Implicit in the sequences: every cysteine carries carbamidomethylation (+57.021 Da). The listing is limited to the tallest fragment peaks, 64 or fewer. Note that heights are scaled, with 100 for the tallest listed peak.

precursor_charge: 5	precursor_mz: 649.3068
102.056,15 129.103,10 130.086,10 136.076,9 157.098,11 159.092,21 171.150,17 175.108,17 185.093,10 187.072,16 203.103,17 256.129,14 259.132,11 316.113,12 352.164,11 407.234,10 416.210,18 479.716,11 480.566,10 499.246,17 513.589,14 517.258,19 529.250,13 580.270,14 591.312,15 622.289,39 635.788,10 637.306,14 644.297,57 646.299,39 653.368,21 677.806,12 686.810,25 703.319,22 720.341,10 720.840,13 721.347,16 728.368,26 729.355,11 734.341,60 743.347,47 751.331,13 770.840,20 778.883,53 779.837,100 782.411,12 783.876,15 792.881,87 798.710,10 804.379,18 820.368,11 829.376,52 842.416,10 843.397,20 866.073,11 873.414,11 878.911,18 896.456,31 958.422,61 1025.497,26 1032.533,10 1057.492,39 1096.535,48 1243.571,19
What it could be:
#1 RCVTEGQGDRQPTVVGEEWVDDHSRETV as its M+1 isotope 90%
Modifications: only the fixed ones
Monoisotopic mass: 3240.4854 Da
Species: Homo sapiens
Observed mass: 3241.498 Da (M+1 peak)
Residues the ladder does not order: R1-V3, G8-R10, P12-T13, S24-V28
Assigned peaks: 779.837 -> y13^2, 792.881 -> b14^2, 958.422 -> y8, 734.341 -> b13-H2O^2, 644.297 -> b11^2, 829.376 -> y14^2, 743.347 -> b13^2, 1057.492 -> y9, 622.289 -> y10^2, 646.299 -> b5, 728.368 -> y6, 686.810 -> y11^2, 703.319 -> b6, 159.092 -> W immonium, 770.840 -> y13-H2O^2, 843.397 -> y7, 517.258 -> b4, 1243.571 -> y10, 416.210 -> b3, 878.911 -> y15^2, 804.379 -> y21^3, 499.246 -> b4-H2O, 187.072 -> EG internal, 591.312 -> y5, 783.876 -> b14-H2O^2, 102.056 -> E immonium, 580.270 -> b10^2, 751.331 -> y12^2, 529.250 -> y9^2, 677.806 -> y11-H2O^2, 316.113 -> GEE internal, 479.716 -> y8^2, 352.164 -> b6^2, 866.073 -> y23^3, 820.368 -> y14-H2O^2, 157.098 -> VG internal, 259.132 -> b4^2, 635.788 -> b11-NH3^2, 129.103 -> VG-CO internal, 842.416 -> b15^2
Probable second peptide in the scan: TTAENEFVM(+15.99)LK, charge 2, m/z 649.82; its peaks: 203.103 -> b2, 407.234 -> y3, 653.368 -> y5, 782.411 -> y6, 896.456 -> y7, 1025.497 -> y8, 1096.535 -> y9

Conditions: The sample comes from Homo sapiens. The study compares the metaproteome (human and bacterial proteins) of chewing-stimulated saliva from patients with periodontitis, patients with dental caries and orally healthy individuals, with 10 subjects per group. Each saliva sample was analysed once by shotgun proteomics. Sample conditions: material: stimulated saliva; extract: LysC and trypsin digest; method: nano-LC C18 reversed phase, Q Exactive HF, top12 DDA HCD. Fragmentation used: HCD.